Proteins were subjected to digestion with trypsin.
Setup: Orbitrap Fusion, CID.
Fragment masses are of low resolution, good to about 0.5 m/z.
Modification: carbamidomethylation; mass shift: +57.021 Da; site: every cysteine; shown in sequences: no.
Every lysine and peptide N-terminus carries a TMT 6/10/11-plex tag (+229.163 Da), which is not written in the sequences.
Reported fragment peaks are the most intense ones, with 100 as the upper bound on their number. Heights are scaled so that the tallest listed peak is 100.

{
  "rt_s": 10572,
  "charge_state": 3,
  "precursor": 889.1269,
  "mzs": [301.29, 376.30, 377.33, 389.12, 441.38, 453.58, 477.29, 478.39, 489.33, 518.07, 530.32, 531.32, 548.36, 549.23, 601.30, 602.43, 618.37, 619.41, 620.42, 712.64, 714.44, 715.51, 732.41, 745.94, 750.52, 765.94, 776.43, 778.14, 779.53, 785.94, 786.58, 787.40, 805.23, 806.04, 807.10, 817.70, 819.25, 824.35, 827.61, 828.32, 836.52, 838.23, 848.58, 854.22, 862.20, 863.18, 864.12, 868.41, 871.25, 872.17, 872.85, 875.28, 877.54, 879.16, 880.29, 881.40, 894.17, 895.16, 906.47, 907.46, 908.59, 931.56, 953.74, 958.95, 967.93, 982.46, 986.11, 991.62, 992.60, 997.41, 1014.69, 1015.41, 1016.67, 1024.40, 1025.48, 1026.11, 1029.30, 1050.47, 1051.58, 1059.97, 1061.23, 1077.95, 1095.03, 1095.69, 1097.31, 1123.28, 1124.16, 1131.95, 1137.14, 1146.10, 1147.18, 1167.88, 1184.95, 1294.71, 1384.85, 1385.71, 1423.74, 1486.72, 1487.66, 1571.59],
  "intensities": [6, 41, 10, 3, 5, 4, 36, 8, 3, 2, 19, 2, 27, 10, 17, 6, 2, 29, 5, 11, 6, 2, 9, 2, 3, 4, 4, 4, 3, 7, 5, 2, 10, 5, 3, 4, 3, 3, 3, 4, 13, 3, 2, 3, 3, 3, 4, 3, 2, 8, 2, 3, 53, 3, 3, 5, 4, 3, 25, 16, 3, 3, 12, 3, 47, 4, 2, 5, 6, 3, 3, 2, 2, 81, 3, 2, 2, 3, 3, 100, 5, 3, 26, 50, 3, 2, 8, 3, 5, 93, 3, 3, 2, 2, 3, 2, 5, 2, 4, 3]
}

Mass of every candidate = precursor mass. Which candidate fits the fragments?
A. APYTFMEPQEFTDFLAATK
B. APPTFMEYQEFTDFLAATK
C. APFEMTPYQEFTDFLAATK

Best fit: C
The b and y ions that match come to 12 for A, 11 for B and 15 for C.

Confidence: firm, 99%
Peaks accounted for: 301.29 b1 | 376.30 y1 | 377.33 y1 13C | 477.29 y2 | 478.39 y2 13C | 530.32 y3-18 | 548.36 y3 | 549.23 y3 13C | 601.30 y4-18 | 619.41 y4 | 620.42 y4 13C | 712.64 b10(2+) | 714.44 y5-18 | 732.41 y5 | 750.52 y11(2+) | 805.23 b5 | 806.04 b5 13C | 836.52 b12(2+) | 872.17 y13-17(2+) | 906.47 b6 | 907.46 b6 13C | 967.93 b14(2+) | 1024.40 b15(2+) | 1059.97 b16(2+) | 1095.03 b17(2+) | 1095.69 y8 | 1294.71 b9 | 1423.74 b10